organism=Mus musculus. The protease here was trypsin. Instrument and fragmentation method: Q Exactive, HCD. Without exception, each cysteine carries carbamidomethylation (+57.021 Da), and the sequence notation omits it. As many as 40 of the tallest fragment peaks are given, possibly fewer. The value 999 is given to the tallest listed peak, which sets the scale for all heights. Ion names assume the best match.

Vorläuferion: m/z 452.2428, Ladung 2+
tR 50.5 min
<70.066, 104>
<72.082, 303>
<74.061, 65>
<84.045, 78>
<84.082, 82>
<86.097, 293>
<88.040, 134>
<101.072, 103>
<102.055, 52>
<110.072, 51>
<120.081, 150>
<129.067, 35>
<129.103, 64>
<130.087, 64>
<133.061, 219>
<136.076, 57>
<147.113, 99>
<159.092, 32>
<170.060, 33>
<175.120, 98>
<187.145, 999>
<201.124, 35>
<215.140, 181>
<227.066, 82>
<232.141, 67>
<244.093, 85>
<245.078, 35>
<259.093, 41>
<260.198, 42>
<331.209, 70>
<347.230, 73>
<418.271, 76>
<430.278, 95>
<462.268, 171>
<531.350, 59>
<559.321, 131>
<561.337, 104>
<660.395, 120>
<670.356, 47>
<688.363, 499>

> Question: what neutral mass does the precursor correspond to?
Using (m/z − 1.00728) × 2, the mass is 902.471 Da.

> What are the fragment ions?
86.097: immonium L/I
88.040: a1
660.395: y6
101.072: immonium Q
147.113: y1
244.093: b2
227.066: b2-17
84.082: immonium K-17
84.045: immonium E-18
418.271: y4
347.230: y3
130.087: y1-17
129.103: y1-18
531.350: y5
102.055: immonium E
260.198: y2
201.124: y4-17^2+

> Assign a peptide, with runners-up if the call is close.
1) DQELASLK, 0.90

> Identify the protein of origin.
Nuclear mitotic apparatus protein 1 (Numa1, E9Q7G0), residues 512 to 519.

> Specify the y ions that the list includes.
y1, y2, y3, y4, y5 and y6.